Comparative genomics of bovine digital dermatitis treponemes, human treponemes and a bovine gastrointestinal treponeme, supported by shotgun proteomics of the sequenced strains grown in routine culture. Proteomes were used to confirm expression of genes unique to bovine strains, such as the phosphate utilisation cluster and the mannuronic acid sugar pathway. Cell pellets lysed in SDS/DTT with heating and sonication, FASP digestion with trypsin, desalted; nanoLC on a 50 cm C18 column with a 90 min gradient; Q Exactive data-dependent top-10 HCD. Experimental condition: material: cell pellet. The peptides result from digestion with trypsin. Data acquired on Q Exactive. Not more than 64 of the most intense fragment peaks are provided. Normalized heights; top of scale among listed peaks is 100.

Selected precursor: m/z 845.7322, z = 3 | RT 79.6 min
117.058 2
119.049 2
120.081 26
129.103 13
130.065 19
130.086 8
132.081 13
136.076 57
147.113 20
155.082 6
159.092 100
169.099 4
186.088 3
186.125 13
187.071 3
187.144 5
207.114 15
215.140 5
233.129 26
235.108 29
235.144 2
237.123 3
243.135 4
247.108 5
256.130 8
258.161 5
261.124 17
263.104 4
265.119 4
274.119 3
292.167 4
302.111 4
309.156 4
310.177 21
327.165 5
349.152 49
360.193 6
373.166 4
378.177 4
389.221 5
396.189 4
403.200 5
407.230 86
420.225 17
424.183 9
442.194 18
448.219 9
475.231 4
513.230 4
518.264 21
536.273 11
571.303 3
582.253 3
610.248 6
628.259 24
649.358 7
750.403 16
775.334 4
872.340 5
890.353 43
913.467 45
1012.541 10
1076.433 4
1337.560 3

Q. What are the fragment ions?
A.
y1 147.113
y2 310.177
y3 407.230
y4 536.273
y5 649.358
y6 750.403
y7 913.467
y8 1012.541
b2 235.108
b3 349.152
b4 448.219
b13 1337.560
y1-H2O 129.103
y1-NH3 130.086
y2-H2O 292.167
y3-H2O 389.221
y4-H2O 518.264
a2 207.114
a4 420.225
int. PG 155.082
int. AN 186.088
int. AD 187.071
int. TL-CO 187.144
int. TL 215.140
int. PY-CO 233.129
int. YT-CO 237.123
int. LE 243.135
int. YT-H2O 247.108
int. PGT 256.130
int. PY 261.124
int. DF 263.104
int. YT 265.119
int. PGTA 327.165
int. PGTAD 442.194
int. PGTADA 513.230
F immonium 120.081
Y immonium 136.076
W immonium 159.092

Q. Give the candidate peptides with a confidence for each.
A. YANVPGTADADFDWVYTLEPYK 99%

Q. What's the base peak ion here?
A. At m/z 159.092 the ion is W immonium, which denotes the immonium ion of tryptophan.

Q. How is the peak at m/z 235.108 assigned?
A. m/z: 235.108 | Ion: b2 | Description: the first 2 residues (YA), charge 1+

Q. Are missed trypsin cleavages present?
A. No missed sites.